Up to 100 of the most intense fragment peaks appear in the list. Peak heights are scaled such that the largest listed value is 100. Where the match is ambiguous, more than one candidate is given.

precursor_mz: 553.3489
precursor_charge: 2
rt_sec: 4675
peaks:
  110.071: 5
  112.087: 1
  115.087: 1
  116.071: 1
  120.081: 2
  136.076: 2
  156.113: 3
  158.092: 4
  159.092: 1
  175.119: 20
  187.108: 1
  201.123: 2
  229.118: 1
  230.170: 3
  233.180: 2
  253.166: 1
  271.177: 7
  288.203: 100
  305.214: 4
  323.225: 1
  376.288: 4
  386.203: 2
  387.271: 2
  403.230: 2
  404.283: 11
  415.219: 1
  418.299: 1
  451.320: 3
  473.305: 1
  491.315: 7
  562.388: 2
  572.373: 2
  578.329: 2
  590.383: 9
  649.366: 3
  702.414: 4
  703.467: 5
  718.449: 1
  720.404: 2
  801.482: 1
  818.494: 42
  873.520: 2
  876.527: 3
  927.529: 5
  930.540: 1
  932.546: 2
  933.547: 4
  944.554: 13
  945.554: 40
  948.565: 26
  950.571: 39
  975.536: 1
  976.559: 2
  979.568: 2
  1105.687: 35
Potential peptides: {"[TMTpro]-VSVLDLR": "50%", "[TMTpro]-VSVIDIR": "50%"}
Precursor neutral mass: 1104.683 Da
Peak annotations (best match): imm. R-NH3 (112.087); y1-NH3 (158.092); y1 (175.119); int SV (187.108); int LD-CO (201.123); int LD (229.118); y2-NH3 (271.177); y2 (288.203); whole tag (305.214); a1 (376.288); y3-NH3 (386.203); y3 (403.230); b1 (404.283); int SVLD (415.219); b2-H2O (473.305); b2 (491.315); a3 (562.388); b3-H2O (572.373); b3 (590.383); y6 (702.414); b4 (703.467); b5 (818.494); precursor (1105.687)

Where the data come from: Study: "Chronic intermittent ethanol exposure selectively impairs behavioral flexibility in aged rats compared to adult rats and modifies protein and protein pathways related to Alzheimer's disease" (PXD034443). Source species: Rattus norvegicus. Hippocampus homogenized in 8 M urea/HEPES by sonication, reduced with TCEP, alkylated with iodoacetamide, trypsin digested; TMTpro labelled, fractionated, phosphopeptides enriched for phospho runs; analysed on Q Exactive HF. Sample conditions: material: hippocampus; time: young adult (8 weeks old at start); tmt mix: ethanol gavage and water gavage rats; fraction: 8. The enzyme used for digestion was trypsin. Spectrometer: Q Exactive HF.